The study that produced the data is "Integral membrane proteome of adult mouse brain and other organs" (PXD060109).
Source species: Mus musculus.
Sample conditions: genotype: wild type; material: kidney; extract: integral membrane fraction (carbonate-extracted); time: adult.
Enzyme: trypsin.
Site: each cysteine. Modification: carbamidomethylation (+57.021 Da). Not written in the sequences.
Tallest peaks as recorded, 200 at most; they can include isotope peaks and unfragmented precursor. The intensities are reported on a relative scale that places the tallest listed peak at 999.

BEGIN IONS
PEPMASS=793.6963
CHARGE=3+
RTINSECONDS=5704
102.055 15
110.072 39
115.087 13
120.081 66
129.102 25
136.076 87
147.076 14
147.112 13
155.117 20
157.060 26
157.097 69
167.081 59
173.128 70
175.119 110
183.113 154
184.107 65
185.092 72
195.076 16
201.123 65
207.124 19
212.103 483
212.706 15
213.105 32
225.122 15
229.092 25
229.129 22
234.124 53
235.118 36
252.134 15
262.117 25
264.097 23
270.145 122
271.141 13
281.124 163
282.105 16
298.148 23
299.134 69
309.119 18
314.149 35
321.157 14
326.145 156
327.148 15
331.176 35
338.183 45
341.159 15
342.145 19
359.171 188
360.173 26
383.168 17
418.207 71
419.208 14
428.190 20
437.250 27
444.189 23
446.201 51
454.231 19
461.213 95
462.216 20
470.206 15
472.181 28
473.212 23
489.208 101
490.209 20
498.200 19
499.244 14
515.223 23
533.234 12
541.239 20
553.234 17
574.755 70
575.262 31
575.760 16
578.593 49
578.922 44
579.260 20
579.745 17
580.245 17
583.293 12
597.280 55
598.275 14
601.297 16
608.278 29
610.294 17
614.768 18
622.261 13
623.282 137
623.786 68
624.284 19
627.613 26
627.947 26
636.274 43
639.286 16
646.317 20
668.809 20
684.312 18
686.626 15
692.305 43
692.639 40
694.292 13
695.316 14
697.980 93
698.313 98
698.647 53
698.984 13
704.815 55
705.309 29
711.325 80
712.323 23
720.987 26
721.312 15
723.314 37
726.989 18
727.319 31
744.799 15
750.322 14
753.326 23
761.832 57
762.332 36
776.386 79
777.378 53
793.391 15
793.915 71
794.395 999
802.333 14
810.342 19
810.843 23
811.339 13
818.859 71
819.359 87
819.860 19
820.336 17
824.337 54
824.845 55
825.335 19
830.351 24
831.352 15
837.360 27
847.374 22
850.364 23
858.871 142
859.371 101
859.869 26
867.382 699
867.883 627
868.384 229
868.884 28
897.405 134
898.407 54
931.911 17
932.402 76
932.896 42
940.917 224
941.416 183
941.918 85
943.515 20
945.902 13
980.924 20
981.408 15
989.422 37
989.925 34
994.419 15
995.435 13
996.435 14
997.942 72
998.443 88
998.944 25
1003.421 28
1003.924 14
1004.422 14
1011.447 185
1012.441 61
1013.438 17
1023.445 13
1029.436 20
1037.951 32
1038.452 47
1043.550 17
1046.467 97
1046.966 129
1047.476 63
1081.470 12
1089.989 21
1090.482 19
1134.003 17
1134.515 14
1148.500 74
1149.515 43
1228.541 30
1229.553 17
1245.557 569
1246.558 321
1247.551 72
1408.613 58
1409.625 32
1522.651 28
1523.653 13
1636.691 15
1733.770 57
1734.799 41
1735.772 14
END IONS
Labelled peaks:
| m/z | ion |
|---|---|
| 175.119 | y1 +R |
| 338.183 | y2 +Y |
| 437.250 | y3 +V |
| 597.280 | y4 +C |
| 711.325 | y5 +N |
| 897.405 | y6 +W |
| 1011.447 | y7 +N |
| 1148.500 | y8 +H |
| 574.755 | y8^2 |
| 1245.557 | y9 +P |
| 623.282 | y9^2 |
| 1408.613 | y10 +Y |
| 704.815 | y10^2 |
| 1522.651 | y11 +N |
| 761.832 | y11^2 |
| 1636.691 | y12 +N |
| 818.859 | y12^2 |
| 1733.770 | y13 +P |
| 867.382 | y13^2 |
| 940.917 | y14^2 +F |
| 997.942 | y15^2 +N |
| 1046.467 | y16^2 +P |
| 697.980 | y16^3 |
| 1089.989 | y17^2 +S |
| 726.989 | y17^3 |
| 201.123 | b2 +LS |
| 499.244 | b5 +SPN |
| 646.317 | b6 +F |
| 321.157 | y2-NH3 |
| 694.292 | y5-NH3 |
| 994.419 | y7-NH3 |
| 1228.541 | y9-NH3 |
| 614.768 | y9-NH3^2 |
| 753.326 | y11-NH3^2 |
| 810.342 | y12-NH3^2 |
| 858.871 | y13-NH3^2 |
| 932.402 | y14-NH3^2 |
| 989.422 | y15-NH3^2 |
| 1037.951 | y16-NH3^2 |
| 1081.470 | y17-NH3^2 |
| 183.113 | b2-H2O |
| 270.145 | b3-H2O |
| 173.128 | a2 |
| 157.097 | internal SP-CO |
| 167.081 | internal SP-H2O |
| 184.107 | internal PN-CO |
| 185.092 | internal SP |
| 207.124 | internal PH-CO |
| 212.103 | internal PN |
| 229.092 | internal NN |
| 234.124 | internal NF-CO |
| 235.118 | internal PH |
| 262.117 | internal NF |
| 281.124 | internal SPN-H2O |
| 299.134 | internal SPN |
| 326.145 | internal PNN |
| 359.171 | internal PNF |
| 446.201 | internal SPNF |
| 473.212 | internal NFPN |
| 489.208 | internal PNNY |
| 684.312 | internal PNFPNN |
| 110.072 | immonium H |
| 120.081 | immonium F |
| 136.076 | immonium Y |
| 213.105 | internal PN+i |
| 327.148 | internal PNN+i |
| 360.173 | internal PNF+i |
| 490.209 | internal PNNY+i |
| 575.262 | y8^2+i |
| 575.760 | y8^2+2i |
| 623.786 | y9^2+i |
| 624.284 | y9^2+2i |
| 698.313 | y16^3+i |
| 698.647 | y16^3+2i |
| 698.984 | y16^3+3i |
| 712.323 | y5+i |
| 727.319 | y17^3+i |
| 762.332 | y11^2+i |
| 810.843 | y12-NH3^2+i |
| 811.339 | y12-NH3^2+2i |
| 819.359 | y12^2+i |
| 819.860 | y12^2+2i |
| 859.371 | y13-NH3^2+i |
| 859.869 | y13-NH3^2+2i |
| 867.883 | y13^2+i |
| 868.384 | y13^2+2i |
| 868.884 | y13^2+3i |
| 898.407 | y6+i |
| 932.896 | y14-NH3^2+i |
| 941.416 | y14^2+i |
| 941.918 | y14^2+2i |
| 989.925 | y15-NH3^2+i |
| 998.443 | y15^2+i |
| 998.944 | y15^2+2i |
| 1012.441 | y7+i |
| 1013.438 | y7+2i |
| 1038.452 | y16-NH3^2+i |
| 1046.966 | y16^2+i |
| 1047.476 | y16^2+2i |
| 1090.482 | y17^2+i |
| 1229.553 | y9-NH3+i |
| 1246.558 | y9+i |
| 1409.625 | y10+i |
| 1523.653 | y11+i |
Interpretation: LSSPNFPNNYPHNWNCVYR [firm]
Modified residues: only the fixed ones | Molecular formula: C107H147N31O30S | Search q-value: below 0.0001 | From protein: Cubilin (Cubn, Q9JLB4) | Residues: 1059-1077 | Protein's organism: Mus musculus | Order taken from the database: L1-S2